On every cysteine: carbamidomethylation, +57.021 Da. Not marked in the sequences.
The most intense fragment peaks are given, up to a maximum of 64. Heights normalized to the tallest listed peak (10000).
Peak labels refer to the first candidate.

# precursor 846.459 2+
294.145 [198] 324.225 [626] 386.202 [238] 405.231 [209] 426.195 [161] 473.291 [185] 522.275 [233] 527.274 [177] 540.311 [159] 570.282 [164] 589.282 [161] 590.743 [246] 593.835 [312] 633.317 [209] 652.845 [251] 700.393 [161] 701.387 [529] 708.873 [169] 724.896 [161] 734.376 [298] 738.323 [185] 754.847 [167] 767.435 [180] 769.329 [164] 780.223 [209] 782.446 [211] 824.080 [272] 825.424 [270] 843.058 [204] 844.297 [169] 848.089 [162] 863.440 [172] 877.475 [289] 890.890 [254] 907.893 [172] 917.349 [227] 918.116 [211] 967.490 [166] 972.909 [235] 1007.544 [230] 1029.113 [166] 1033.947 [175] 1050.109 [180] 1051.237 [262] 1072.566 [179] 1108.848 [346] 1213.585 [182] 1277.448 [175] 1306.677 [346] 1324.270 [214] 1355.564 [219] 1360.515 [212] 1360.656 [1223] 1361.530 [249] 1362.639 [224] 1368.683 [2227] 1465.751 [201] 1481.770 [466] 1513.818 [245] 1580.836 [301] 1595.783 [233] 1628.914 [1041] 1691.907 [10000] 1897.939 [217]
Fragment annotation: 1691.907 -> parent; 1368.683 -> y11; 324.225 -> b3; 1481.770 -> y12; 294.145 -> y2; 1072.566 -> b9
Suggested sequence: IPIPLM[Oxidation]DYILNVM[Oxidation]K
How sure: 90%
Modifications: oxidation on M6 and oxidation on M13 | Calculated monoisotopic mass: 1690.9038 Da | Intensity explained: 48% | Backbone bonds with an ion: 4 of 13 | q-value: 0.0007 | Source protein: E3 ubiquitin-protein ligase HUWE1 (Huwe1, Q7TMY8)

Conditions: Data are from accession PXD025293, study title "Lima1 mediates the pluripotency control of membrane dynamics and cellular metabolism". The sample under study is from Mus musculus. Sample details: treatment: proximity-dependent biotinylation of Lima1 interactors; extract: anti-biotin antibody enrichment of biotinylated peptides. The enzyme used for digestion was trypsin. Measurements were performed with timsTOF Pro as the instrument. Multiply charged fragments may be listed at their singly charged m/z, since the data were charge-deconvoluted.